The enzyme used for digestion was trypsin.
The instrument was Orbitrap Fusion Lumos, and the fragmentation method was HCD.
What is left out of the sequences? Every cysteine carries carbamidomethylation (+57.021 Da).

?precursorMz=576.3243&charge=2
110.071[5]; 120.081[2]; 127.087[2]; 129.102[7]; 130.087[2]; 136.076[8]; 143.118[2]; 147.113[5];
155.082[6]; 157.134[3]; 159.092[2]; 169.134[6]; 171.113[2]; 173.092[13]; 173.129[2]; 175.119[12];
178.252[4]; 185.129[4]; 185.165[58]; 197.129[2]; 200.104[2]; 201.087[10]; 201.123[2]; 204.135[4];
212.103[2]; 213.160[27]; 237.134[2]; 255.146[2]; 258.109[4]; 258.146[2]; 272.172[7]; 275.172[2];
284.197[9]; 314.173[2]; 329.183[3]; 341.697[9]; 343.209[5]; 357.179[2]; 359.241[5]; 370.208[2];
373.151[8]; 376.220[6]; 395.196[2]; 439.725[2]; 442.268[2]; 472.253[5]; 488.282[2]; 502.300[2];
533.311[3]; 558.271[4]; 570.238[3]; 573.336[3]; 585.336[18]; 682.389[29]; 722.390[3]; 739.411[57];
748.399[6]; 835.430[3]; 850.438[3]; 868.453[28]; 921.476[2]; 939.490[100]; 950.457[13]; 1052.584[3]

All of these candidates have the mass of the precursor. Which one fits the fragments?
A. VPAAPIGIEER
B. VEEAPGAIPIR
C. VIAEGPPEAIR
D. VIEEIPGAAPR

Final answer: C, VIAEGPPEAIR.

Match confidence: 0.99
Marked peaks: 127.087 -> internal GP-CO; 155.082 -> internal GP; 157.134 -> internal IA-CO; 175.119 -> y1; 185.129 -> internal IA; 185.165 -> a2; 213.160 -> b2; 258.109 -> internal AEG; 284.197 -> b3; 314.173 -> internal IAE; 341.697 -> y6^2; 359.241 -> y3; 370.208 -> y7^2; 488.282 -> y4; 585.336 -> y5; 682.389 -> y6; 722.390 -> y7-NH3; 739.411 -> y7; 850.438 -> y8-H2O; 868.453 -> y8; 921.476 -> y9-H2O; 939.490 -> y9
Likely interfering peptide: AEDSYLEAPR, 2+, precursor 575.77. Ions: 201.087 -> b2; 272.172 -> y2; 343.209 -> y3; 472.253 -> y4; 748.399 -> y6; 835.430 -> y7; 950.457 -> y8